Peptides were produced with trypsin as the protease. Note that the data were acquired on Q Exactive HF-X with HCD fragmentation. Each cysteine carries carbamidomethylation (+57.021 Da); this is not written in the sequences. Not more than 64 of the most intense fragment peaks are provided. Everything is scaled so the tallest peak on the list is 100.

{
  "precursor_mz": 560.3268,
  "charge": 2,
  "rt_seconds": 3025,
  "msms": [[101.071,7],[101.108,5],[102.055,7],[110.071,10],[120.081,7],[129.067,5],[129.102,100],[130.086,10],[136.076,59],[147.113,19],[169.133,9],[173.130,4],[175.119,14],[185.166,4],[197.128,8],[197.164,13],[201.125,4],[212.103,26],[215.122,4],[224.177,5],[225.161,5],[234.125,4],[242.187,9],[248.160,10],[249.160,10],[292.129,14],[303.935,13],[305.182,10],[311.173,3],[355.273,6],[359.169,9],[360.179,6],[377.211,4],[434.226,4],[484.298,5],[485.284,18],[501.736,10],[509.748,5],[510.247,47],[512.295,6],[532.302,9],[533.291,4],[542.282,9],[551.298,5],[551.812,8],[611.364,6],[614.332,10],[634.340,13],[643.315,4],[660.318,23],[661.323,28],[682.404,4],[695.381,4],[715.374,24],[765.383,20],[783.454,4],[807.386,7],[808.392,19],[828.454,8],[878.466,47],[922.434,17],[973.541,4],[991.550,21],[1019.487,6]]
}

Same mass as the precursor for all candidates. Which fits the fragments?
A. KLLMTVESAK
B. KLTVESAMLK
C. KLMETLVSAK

A

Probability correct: 0.99
Fragment assignments: a1 = 101.108, Imm-E = 102.055, y1-H2O = 129.102, y1-NH3 = 130.086, y1 = 147.113, y2-NH3 = 201.125, b2-H2O = 224.177, b2-NH3 = 225.161, b2 = 242.187, y3 = 305.182, b3 = 355.273, y4 = 434.226, y5 = 533.291, prec-NH3++ = 551.812, y6 = 634.340, y7 = 765.383, y8 = 878.466, b9 = 973.541, y9 = 991.550